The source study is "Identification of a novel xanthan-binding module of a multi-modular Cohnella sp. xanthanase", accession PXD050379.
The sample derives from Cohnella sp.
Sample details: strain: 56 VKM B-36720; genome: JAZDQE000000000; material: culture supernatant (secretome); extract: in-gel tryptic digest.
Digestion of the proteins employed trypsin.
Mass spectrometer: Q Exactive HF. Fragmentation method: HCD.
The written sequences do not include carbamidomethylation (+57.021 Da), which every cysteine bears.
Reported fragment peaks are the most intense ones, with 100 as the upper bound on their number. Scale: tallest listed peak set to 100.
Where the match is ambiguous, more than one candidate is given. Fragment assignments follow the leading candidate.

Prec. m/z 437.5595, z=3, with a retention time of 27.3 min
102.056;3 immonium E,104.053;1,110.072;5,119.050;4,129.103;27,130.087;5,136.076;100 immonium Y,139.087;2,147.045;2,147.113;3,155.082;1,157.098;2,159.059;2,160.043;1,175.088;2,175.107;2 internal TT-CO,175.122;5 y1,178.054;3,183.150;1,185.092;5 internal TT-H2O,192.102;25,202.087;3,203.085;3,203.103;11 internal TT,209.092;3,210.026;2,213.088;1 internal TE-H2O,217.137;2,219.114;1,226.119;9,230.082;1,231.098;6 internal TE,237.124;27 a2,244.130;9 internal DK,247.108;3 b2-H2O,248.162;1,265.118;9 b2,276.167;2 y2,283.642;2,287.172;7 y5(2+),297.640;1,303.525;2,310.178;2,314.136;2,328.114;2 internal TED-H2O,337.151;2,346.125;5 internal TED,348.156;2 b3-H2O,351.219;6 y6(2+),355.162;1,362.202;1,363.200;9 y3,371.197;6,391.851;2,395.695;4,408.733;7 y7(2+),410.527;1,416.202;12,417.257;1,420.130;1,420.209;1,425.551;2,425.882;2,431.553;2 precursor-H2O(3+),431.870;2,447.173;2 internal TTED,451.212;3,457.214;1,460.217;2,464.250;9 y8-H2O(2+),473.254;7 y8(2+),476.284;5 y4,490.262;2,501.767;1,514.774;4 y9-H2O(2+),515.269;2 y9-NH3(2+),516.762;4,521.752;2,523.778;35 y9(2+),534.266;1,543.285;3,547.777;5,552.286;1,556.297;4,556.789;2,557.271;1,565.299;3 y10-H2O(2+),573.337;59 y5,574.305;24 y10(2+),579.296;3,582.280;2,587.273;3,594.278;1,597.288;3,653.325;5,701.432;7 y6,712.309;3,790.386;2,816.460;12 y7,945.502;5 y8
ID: YTTEDKPLSTR
Probability correct: 0.99
Formula: C56H91N15O21; Theoretical neutral mass: 1309.6514 Da; Precursor error: +4.0 ppm; Explained intensity: 65%; Bond coverage: 10 of 10; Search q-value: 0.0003; Measured neutral mass: 1309.657 Da; Residues whose order the peaks leave open: none